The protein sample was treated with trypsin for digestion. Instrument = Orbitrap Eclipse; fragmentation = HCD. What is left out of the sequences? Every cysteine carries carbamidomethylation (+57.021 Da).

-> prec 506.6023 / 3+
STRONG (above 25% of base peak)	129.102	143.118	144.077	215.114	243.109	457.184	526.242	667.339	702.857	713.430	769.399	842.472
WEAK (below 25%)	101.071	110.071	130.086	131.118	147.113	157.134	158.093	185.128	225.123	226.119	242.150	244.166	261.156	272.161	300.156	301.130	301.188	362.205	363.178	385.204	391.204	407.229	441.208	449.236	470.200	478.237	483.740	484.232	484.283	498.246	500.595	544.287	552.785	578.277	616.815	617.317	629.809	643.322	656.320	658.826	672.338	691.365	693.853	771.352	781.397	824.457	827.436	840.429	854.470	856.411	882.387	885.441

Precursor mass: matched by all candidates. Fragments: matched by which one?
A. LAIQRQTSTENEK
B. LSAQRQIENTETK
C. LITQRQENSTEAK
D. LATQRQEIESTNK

D fits best. How many b and y ions does each candidate match? 4 for A, 3 for B, 2 for C and 13 for D.

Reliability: very strong
Identified fragments: 147.113 y1; 261.156 y2; 362.205 y3; 449.236 y4; 225.123 y4^2; 578.277 y5; 691.365 y6; 552.785 y9^2; 616.815 y10^2; 667.339 y11^2; 702.857 y12^2; 185.128 b2; 827.436 b7; 129.102 y1-18; 130.086 y1-17; 658.826 y11-17^2; 693.853 y12-18^2; 157.134 a2; 500.595 parent-18^3; 101.071 immonium Q; 617.317 y10^2 13C